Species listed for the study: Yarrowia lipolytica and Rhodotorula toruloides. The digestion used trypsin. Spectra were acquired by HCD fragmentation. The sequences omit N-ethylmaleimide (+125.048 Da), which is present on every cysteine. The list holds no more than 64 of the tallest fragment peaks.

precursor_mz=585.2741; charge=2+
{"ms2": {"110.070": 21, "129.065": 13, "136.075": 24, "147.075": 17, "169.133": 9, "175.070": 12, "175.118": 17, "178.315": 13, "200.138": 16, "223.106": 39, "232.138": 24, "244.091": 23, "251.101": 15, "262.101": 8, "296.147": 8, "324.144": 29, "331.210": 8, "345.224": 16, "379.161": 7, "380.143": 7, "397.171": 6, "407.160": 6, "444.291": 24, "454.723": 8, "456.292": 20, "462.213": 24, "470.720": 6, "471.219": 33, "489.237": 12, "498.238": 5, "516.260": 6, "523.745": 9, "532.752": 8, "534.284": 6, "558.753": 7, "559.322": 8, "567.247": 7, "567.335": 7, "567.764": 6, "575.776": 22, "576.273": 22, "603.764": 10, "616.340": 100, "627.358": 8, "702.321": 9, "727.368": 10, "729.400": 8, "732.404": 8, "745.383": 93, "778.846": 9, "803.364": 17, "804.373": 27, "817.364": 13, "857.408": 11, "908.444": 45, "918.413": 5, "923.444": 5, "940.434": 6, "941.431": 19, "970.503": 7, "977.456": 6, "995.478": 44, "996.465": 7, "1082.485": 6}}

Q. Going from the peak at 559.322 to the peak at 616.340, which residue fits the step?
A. They sit 57.018 apart, and that matches glycine (G) (residue mass 57.021).

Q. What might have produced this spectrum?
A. SSSYEGDVLGR
Assignment confidence: 0.99

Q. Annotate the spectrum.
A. imm. Y 136.075, a2 147.075, b2 175.070, y1 175.118, internal SY-CO 223.106, y2 232.138, b3-H2O 244.091, internal SY 251.101, b3 262.101, y3 345.224, internal SYE 380.143, b4-H2O 407.160, y4 444.291, y8++ 454.723, y9-H2O++ 489.237, y9++ 498.238, y10-H2O++ 532.752, y5 559.322, precursor-H2O++ 576.273, y6 616.340, y7-H2O 727.368, y7 745.383, y8 908.444, y9-H2O 977.456, y9 995.478

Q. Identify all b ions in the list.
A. b2 and b3.

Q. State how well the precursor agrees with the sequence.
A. The calculated m/z equals 585.2753; accordingly, the error equals -2.0 ppm.